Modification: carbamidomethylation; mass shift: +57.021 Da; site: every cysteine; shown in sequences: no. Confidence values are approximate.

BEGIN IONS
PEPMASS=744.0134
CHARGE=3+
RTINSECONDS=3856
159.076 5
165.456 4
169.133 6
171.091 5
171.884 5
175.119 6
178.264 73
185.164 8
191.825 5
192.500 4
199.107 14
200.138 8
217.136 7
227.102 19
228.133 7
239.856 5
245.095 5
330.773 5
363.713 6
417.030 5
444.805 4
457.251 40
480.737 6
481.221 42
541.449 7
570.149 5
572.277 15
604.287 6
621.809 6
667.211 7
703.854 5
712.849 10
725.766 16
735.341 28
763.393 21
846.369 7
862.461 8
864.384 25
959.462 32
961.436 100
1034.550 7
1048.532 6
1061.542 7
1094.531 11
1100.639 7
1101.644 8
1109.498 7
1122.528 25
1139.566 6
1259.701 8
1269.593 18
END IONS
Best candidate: IMYSHLVDYFPEYDGPQR
Confidence in the match: high
PTMs: none
Calculated mass: 2229.0201 Da
Bond coverage: 8 of 17
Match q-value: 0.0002
From protein: Guanine nucleotide-binding protein subunit alpha (GNAQ, A0A2I3N8F4)
Location: 371-388
Observed mass: 2229.018 Da
Annotation: y1 at 175.12 | internal-PE-CO at 199.11 | a2 at 217.14 | internal-PE at 227.10 | y4 at 457.25 | y8^2 at 481.22 | y5 at 572.28 | y6 at 735.34 | y7-H2O at 846.37 | y7 at 864.38 | b8 at 959.46 | y8 at 961.44 | a9 at 1094.53 | b9 at 1122.53 | b10 at 1269.59

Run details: Conditions of this sample: organism: Papio (baboon). Proteins were digested with trypsin. Tandem mass spectra were obtained on Orbitrap Fusion Lumos by means of HCD fragmentation.